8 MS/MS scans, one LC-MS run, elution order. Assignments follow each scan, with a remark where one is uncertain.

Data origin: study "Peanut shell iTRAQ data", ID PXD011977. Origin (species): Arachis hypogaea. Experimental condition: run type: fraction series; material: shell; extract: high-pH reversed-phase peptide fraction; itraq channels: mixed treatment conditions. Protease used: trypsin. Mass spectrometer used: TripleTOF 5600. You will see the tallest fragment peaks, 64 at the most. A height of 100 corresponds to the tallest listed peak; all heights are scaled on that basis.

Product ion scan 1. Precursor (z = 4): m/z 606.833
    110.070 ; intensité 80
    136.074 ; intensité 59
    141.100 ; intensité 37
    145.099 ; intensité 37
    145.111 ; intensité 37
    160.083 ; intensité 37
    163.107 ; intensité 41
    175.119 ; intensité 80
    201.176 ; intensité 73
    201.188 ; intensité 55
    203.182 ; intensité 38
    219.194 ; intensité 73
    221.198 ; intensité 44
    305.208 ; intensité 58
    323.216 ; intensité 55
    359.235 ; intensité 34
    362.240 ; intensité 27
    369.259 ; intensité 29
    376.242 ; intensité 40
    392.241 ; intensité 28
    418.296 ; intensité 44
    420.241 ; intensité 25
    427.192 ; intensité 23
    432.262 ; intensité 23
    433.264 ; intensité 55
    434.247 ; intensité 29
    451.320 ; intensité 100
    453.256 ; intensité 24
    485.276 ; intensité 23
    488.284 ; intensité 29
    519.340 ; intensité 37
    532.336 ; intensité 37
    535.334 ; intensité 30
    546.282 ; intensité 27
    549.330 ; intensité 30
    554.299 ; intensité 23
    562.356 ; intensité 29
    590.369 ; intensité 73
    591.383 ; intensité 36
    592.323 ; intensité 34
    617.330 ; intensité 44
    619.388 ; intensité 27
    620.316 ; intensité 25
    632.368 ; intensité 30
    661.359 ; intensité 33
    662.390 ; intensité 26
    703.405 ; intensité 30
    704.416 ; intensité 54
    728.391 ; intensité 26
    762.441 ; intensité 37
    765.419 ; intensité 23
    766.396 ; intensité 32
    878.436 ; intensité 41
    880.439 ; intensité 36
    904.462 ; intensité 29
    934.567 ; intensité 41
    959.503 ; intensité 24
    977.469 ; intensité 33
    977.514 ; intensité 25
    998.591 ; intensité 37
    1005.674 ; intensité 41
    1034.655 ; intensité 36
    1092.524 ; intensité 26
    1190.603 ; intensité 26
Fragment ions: 175.119 y1, 359.235 y3, 488.284 y4, 617.330 y5, 878.436 y7, 977.514 y8, 1092.524 y9, 369.259 b1++, 998.591 b3, 549.330 b4++, 959.503 y8-H2O, 110.070 Imm-H
Peptide: (+304.21)-K(+304.21)M(+15.99)NVHPDVNFEELAR isolated at M+1 - 99%
Residues the ladder does not order: M2-N3, H5-P6, N9-F10, L13-A14

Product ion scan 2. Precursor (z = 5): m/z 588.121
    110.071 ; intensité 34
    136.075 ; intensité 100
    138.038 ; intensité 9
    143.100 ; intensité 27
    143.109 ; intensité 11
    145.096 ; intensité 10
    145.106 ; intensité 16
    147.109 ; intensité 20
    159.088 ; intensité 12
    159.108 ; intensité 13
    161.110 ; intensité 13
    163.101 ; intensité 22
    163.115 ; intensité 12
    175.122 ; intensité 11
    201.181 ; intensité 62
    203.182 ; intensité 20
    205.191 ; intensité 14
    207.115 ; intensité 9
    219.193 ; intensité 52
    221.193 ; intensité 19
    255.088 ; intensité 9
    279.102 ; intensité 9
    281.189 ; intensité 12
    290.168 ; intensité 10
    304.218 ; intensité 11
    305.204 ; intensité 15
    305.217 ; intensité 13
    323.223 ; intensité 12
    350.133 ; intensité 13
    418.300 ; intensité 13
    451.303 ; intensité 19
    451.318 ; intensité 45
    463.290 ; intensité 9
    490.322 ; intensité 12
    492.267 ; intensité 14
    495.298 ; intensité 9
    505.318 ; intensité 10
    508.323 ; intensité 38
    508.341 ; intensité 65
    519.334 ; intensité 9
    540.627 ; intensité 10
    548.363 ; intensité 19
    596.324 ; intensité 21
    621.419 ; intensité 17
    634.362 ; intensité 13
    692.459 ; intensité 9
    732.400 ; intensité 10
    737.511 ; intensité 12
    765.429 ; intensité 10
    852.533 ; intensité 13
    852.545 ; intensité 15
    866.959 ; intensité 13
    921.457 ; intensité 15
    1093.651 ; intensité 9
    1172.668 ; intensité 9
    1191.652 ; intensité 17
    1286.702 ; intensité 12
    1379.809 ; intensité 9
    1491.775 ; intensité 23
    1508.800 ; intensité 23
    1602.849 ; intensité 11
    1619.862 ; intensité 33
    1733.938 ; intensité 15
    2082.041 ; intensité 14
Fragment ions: 451.318 y1, 508.341 y2, 621.419 y3, 692.459 y4, 737.511 b1, 852.545 b2, 495.298 b3++, 1191.652 b5, 596.324 b5++, 1491.775 b8, 1619.862 b9, 540.627 b9+++, 866.959 b10++, 2082.041 b13, 1602.849 b9-NH3, 350.133 internal YAN(+0.98), 110.071 Imm-H, 136.075 Imm-Y
Peptide: (+304.21)-K(+304.21)DHSDVSNQLYAN(+0.98)YAIGK(+304.21) - 65%; (+304.21)-K(+304.21)DHSDVSNQLYANYAIGK(+304.21) isolated at M+1 - 25%
Deamidation and a 13C precursor both add about 1 Da.

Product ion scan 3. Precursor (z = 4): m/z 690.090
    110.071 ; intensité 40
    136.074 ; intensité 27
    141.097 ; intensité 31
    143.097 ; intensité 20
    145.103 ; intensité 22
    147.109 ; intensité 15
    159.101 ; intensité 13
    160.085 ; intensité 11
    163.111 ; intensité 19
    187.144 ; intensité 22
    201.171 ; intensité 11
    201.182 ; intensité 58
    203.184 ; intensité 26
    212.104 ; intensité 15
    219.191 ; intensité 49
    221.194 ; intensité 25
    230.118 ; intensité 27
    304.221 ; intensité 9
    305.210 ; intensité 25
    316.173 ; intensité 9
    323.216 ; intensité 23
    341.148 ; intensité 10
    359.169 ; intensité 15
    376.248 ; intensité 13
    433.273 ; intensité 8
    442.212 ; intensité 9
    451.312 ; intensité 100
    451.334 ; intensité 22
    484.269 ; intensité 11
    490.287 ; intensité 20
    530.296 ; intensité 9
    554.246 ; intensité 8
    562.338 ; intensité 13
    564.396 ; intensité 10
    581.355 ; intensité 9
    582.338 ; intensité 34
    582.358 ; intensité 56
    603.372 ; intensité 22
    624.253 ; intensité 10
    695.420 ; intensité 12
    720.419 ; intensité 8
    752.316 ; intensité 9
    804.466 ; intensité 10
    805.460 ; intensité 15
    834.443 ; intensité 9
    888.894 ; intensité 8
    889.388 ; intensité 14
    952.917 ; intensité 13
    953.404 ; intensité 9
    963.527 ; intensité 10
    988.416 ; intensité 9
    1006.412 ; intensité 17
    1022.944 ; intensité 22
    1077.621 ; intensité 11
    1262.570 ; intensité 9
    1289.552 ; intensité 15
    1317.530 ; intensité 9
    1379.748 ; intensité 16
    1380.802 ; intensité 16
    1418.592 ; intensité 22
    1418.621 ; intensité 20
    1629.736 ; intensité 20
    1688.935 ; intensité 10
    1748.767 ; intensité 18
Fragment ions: 451.312 y1, 582.358 y2, 1006.412 b9, 1418.621 b12, 1629.736 b14, 888.894 b15++, 952.917 b17++, 988.416 b9-H2O, 1022.944 b19-H2O++, 187.144 a2, 359.169 internal PNF, 110.071 Imm-H, 305.210 cleaved tag, 889.388 b15++ M+1
Peptide: TLDTAHHDDFHQPNFAGASIMK(+304.21) - 90%
Residues the ladder does not order: T1-D9, F10-Q12, P13-N14, A16-G17, A18-I20

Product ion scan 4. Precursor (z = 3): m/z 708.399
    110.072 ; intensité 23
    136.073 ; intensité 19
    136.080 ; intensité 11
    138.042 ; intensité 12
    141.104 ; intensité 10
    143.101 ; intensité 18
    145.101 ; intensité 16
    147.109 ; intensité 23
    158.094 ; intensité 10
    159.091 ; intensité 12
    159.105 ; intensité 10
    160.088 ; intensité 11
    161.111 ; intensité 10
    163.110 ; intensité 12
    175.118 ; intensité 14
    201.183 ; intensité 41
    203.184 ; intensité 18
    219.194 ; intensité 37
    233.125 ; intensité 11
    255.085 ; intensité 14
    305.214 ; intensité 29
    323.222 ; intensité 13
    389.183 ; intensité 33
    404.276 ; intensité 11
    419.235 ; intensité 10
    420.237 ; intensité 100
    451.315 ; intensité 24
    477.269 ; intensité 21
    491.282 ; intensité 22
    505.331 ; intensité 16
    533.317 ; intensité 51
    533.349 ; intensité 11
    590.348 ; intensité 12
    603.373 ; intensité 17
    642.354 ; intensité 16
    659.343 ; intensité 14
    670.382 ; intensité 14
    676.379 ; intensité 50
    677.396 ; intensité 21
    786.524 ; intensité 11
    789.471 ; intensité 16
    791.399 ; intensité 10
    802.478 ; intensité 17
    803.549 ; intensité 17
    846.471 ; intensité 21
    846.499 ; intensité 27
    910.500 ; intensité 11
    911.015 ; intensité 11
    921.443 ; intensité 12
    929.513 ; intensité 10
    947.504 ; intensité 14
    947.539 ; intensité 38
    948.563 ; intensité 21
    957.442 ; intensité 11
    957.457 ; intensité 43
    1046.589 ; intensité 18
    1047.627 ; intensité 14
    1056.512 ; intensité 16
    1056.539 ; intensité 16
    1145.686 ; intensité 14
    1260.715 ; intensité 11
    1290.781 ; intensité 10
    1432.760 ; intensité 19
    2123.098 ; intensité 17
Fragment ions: 451.315 y1, 603.373 b4, 802.478 b6, 305.214 cleaved tag
Peptide: (+304.21)-GAAVQAAILSGEGNEK(+304.21) - 35%; (+304.21)-DLFTENHRELLK(+304.21) - 15%
Different peptides fit this precursor.

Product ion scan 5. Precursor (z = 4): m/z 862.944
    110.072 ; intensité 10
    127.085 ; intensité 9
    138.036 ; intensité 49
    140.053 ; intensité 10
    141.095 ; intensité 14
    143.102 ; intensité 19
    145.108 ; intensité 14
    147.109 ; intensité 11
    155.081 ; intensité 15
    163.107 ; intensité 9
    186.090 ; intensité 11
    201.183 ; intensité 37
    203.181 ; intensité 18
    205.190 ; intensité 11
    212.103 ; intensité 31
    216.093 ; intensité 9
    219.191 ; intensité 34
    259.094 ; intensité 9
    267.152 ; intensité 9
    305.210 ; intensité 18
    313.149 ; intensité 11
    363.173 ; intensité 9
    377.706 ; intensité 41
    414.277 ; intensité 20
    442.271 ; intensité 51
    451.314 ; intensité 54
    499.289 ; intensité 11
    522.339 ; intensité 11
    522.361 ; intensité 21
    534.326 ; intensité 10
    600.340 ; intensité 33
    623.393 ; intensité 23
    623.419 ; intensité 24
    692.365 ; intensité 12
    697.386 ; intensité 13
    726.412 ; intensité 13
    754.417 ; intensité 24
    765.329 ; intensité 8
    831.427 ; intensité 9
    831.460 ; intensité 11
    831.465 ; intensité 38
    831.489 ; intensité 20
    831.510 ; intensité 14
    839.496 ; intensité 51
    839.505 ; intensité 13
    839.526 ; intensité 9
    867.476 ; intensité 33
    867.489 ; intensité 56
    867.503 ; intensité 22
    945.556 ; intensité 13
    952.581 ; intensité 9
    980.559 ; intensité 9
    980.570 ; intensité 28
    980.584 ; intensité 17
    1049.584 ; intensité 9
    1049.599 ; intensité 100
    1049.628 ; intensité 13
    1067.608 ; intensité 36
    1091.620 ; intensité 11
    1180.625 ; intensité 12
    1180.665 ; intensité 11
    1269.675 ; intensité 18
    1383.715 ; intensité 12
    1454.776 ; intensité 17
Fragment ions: 451.314 y1, 522.361 y2, 623.393 y3, 442.271 b1, 600.340 b3, 697.386 b4, 754.417 b5, 377.706 b5++, 867.503 b6, 980.584 b7, 1067.608 b8, 1049.599 b8-H2O, 414.277 a1, 839.505 a6, 952.581 a7, 212.103 internal GPG, 313.149 internal TGPG, 110.072 Imm-H, 305.210 cleaved tag
Peptide: (+304.21)-HTGPGILSM(+15.99)ANAGQNTNGSQFFIC(+57.02)TAK(+304.21) isolated at M+2 - 60%; (+304.21)-HTGPGILSM(+15.99)ANAGQNTN(+0.98)GSQFFIC(+57.02)TAK(+304.21) isolated at M+1 - 20%; (+304.21)-HTGPGILSM(+15.99)AN(+0.98)AGQNTNGSQFFIC(+57.02)TAK(+304.21) isolated at M+1 - 5%
Deamidation and a 13C precursor both add about 1 Da.

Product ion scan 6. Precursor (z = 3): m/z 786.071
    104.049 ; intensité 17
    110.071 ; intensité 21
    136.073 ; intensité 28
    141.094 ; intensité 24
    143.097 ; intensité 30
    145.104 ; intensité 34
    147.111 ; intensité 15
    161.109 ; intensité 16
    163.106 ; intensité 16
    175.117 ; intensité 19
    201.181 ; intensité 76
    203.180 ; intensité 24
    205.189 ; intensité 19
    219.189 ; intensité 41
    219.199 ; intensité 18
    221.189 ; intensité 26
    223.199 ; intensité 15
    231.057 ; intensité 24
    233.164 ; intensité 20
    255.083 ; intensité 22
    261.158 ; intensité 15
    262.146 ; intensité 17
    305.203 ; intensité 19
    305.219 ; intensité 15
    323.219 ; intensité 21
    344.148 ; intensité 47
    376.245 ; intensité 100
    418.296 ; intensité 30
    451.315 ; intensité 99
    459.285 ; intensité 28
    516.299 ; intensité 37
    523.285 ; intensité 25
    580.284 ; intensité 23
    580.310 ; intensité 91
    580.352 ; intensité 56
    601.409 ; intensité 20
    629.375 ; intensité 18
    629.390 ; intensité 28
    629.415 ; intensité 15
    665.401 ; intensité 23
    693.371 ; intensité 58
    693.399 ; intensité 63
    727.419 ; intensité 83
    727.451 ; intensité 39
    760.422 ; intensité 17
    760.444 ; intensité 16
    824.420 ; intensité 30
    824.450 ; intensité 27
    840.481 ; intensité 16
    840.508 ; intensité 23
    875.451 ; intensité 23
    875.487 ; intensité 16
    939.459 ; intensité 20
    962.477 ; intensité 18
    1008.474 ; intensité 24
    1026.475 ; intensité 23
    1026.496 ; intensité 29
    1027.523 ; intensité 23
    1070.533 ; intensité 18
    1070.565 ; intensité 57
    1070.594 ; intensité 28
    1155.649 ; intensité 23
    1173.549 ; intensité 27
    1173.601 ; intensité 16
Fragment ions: 451.315 y1, 580.352 y2, 727.419 y3, 840.508 y4, 1070.565 y6, 376.245 b1, 523.285 b2, 580.310 b3, 693.399 b4, 824.420 b5, 939.459 b6, 1026.496 b7, 1173.549 b8, 459.285 b2-CH4SO, 629.390 b4-CH4SO, 875.451 b6-CH4SO, 1008.474 b7-H2O, 104.049 Imm-M
Peptide: (+304.21)-AM(+15.99)GIMN(+0.98)SFIN(+0.98)DIFEK(+304.21) - 98%
Residues the ladder does not order: N10-D11

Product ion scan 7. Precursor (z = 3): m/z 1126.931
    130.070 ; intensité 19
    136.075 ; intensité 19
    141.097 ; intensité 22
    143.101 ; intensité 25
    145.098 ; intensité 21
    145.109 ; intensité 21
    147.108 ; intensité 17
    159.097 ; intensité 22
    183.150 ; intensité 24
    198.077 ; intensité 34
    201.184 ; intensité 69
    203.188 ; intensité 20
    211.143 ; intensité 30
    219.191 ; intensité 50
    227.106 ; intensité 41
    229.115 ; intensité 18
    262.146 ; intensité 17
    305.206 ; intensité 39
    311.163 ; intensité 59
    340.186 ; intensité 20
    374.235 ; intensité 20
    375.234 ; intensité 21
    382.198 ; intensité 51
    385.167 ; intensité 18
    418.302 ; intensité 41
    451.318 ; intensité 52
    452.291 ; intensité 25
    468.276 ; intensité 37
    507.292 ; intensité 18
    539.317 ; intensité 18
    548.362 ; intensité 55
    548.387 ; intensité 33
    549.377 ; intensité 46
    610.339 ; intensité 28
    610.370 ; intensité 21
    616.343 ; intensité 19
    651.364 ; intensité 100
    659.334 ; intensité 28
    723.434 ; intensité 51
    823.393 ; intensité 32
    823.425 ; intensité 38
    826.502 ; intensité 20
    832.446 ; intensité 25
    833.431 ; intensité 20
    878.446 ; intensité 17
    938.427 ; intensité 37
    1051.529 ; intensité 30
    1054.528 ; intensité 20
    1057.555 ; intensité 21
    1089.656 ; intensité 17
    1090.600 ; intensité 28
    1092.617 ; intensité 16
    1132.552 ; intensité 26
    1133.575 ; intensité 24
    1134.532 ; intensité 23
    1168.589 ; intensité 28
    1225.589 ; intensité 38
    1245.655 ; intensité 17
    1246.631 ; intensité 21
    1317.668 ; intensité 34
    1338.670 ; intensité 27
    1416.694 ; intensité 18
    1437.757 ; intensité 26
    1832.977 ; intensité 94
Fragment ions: 651.364 y5, 823.393 y7, 938.427 y8, 1051.529 y9, 468.276 b1, 539.317 b2, 610.339 b3, 723.434 b4, 1168.589 b8, 1225.589 b9, 1338.670 b10, 1437.757 b11, 340.186 internal PEI, 136.075 Imm-Y
Peptide: (+304.21)-YAAISQDN(+0.98)GLVPIVEPEILLDGDHPIER - 50%; (+304.21)-YAAISQ(+0.98)DNGLVPIVEPEILLDGDHPIER - 35%
Positional isomers that this scan does not fully resolve.

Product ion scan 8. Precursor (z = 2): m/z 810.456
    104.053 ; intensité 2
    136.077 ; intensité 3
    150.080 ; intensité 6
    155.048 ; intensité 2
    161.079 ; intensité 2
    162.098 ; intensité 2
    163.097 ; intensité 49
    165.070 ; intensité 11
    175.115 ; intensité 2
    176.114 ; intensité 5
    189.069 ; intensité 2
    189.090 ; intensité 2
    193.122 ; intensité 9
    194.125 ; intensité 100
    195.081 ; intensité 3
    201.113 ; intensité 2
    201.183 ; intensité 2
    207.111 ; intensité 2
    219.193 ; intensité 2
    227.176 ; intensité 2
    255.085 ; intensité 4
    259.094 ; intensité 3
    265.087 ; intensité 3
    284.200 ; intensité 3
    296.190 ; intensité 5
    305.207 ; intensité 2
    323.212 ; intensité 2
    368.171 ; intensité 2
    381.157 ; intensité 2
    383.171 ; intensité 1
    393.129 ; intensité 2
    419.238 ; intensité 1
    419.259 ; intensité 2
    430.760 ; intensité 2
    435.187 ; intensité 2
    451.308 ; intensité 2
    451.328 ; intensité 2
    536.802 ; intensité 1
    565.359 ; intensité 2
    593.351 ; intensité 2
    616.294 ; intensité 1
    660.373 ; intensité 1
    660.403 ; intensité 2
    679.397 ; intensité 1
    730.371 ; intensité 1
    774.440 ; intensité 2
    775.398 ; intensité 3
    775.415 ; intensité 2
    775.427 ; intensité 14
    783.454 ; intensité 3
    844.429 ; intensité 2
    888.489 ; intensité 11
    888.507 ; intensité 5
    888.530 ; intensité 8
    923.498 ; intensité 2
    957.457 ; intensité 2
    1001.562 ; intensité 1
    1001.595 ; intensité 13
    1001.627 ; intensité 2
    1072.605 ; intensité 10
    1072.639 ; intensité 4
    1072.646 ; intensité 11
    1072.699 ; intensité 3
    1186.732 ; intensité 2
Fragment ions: 265.087 y2, 435.187 y4, 419.259 b1, 660.403 b3, 775.427 b4, 888.507 b5, 1001.595 b6, 1072.639 b7, 104.053 Imm-M
Peptide: (+304.21)-NLQDIIAILGMD - 85%
Residues the ladder does not order: L2-Q3, L9-G10, M11-D12